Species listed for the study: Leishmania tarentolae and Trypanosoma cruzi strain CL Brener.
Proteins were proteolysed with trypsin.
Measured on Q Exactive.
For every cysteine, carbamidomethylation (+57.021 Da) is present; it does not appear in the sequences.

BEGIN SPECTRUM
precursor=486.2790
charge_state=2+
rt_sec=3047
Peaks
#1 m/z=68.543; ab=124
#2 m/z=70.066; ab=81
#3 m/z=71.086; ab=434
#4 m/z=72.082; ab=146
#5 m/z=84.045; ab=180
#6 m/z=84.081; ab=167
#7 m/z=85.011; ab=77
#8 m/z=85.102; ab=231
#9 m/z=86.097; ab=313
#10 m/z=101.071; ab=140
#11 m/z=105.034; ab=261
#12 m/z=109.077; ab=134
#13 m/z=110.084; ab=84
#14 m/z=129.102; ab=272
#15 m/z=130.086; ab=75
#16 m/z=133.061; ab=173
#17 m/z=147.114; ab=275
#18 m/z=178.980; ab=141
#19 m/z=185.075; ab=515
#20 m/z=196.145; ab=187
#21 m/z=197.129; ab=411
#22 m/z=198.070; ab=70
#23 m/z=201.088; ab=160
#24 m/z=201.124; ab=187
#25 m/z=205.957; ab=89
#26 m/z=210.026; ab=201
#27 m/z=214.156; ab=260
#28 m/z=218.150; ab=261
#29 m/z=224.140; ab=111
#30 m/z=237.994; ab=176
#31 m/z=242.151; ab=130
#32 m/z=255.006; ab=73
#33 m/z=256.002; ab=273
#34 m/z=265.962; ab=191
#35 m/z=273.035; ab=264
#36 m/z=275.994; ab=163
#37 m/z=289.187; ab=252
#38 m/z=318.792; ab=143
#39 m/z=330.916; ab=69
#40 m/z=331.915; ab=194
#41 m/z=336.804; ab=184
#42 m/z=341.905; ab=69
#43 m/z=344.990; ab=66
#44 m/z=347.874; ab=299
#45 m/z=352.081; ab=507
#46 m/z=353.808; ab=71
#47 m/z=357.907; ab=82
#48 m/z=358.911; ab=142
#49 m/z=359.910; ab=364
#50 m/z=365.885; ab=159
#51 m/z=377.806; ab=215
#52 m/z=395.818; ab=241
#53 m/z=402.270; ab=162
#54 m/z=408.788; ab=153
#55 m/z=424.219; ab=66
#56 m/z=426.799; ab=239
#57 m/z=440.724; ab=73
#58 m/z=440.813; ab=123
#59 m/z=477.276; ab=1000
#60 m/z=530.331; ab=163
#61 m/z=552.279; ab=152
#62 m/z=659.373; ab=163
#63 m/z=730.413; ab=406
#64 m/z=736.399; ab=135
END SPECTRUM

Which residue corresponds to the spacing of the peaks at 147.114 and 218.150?
That is a gap of 71.036, so it matches alanine (A) (residue mass 71.037).

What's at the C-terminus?
Lysine, i.e. K.

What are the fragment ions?
m/z 84.045: Imm-E-H2O
m/z 84.081: Imm-K-NH3
m/z 86.097: Imm-L/I
m/z 101.071: a1
m/z 129.102: y1-H2O
m/z 130.086: y1-NH3
m/z 147.114: y1
m/z 201.124: y2-NH3
m/z 214.156: a2
m/z 218.150: y2
m/z 224.140: b2-H2O
m/z 242.151: b2
m/z 289.187: y3
m/z 402.270: y4
m/z 424.219: b4-H2O
m/z 477.276: parent-H2O 2+
m/z 530.331: y5
m/z 552.279: b5-H2O
m/z 659.373: y6
m/z 730.413: y7
m/z 736.399: b7-H2O

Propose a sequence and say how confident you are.
- QLAEQLAAK (almost certain, 99%)

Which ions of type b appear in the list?
b2.

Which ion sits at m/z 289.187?
m/z: 289.187 | Ion: y3 | Description: the last 3 residues (AAK), charge 1+

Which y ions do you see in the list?
y1, y2, y3, y4, y5, y6 and y7.

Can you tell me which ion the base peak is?
The ion at m/z 477.276 is parent-H2O 2+, corresponding to the whole peptide after loss of water.